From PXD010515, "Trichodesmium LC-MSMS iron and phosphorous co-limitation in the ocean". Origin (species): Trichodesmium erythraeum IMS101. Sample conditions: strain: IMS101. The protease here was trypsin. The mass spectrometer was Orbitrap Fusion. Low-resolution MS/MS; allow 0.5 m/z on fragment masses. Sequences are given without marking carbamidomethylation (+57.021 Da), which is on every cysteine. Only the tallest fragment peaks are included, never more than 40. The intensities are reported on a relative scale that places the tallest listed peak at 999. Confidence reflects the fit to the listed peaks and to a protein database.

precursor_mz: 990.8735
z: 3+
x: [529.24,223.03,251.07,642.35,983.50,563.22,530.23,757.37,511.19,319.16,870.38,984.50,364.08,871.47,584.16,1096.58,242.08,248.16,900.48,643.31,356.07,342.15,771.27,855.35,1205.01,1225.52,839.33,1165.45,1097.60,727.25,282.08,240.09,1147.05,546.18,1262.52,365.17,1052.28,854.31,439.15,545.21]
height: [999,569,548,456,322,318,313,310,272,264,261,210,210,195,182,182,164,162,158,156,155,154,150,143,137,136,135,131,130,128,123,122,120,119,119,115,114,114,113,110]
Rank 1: SYLQAVQTEKNPEEKEIIIDLPLATK [confident, 99%]
Mods: none; Formula: C133H220N32O44; Intensity explained: 74%; Bond coverage: 12 of 25; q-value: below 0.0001; Taxon: Trichodesmium erythraeum; Residues the ladder does not order: S1-Y2, Q4-A5, V6-N11, P12-E16, P22-L23, T25-K26
Annotation:
a2	223.03
y2	248.16
b2	251.07
b5++	282.08
y3	319.16
b3	364.08
y5-H2O or b9++	511.19
y5	529.24
y5 iso1	530.23
b5-H2O	545.21
b5-NH3	546.18
b5	563.22
y6	642.35
y6 iso1	643.31
y7	757.37
y15++	855.35
y8	870.38
y9	983.50
y9 iso1	984.50
y10	1096.58
y10 iso1	1097.60
b20++	1165.45
y21++	1205.01
b11	1262.52